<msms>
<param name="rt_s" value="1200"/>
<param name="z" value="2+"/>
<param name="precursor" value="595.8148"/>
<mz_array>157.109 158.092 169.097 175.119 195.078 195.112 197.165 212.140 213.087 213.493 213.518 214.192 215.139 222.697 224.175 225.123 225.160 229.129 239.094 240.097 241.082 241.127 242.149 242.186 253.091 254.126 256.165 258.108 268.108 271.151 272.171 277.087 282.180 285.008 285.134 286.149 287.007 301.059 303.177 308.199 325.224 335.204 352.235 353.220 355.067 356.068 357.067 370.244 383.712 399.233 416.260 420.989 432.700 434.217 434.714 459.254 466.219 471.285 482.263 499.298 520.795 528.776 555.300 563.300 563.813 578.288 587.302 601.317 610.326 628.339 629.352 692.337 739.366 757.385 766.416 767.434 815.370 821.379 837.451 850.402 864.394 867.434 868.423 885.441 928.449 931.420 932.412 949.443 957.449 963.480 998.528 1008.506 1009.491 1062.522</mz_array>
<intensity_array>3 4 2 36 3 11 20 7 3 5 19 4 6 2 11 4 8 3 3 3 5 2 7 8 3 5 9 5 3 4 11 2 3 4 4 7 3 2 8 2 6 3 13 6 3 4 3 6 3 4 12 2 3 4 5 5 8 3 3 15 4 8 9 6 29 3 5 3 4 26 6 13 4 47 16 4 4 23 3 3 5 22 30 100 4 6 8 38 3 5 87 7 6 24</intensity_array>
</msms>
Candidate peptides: {"KLQEEM(ox)LQR": "near certain"}
Modified residues: oxidation on M6; Matched intensity: 61%; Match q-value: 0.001; Source protein: Vimentin (VIM, P08670); Location: 188-196
Assignments:
m/z 885.441: y(7)-CH4SO
m/z 998.528: y(8)-CH4SO
m/z 757.385: y(6)-CH4SO
m/z 949.443: y(7)
m/z 175.119: y(1)
m/z 563.813: precursor-CH4SO(2+)
m/z 628.339: y(5)-CH4SO
m/z 1062.522: y(8)
m/z 821.379: y(6)
m/z 499.298: y(4)-CH4SO
m/z 352.235: b(3)-H2O
m/z 692.337: y(5)
m/z 416.260: y(3)
m/z 224.175: b(2)-H2O
m/z 303.177: y(2)
m/z 242.186: b(2)
m/z 466.219: y(7)-H2O(2+)
m/z 932.412: y(7)-NH3
m/z 225.160: b(2)-NH3
m/z 286.149: y(2)-NH3
m/z 931.420: y(7)-H2O
m/z 353.220: b(3)-NH3
m/z 370.244: b(3)
m/z 563.300: y(4)
m/z 587.302: precursor-NH3(2+)
m/z 214.192: a(2)
m/z 158.092: y(1)-NH3
m/z 399.233: y(3)-NH3
m/z 157.109: y(1)-H2O
m/z 482.263: b(4)-NH3

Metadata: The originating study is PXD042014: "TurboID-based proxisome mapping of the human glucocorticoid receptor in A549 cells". The sample under study is from Homo sapiens. Sample details: strain: A549; material: cells; extract: streptavidin pull-down of biotinylated proteins. The digesting enzyme was trypsin. Fragmentation was carried out by HCD, with Q Exactive HF as the instrument.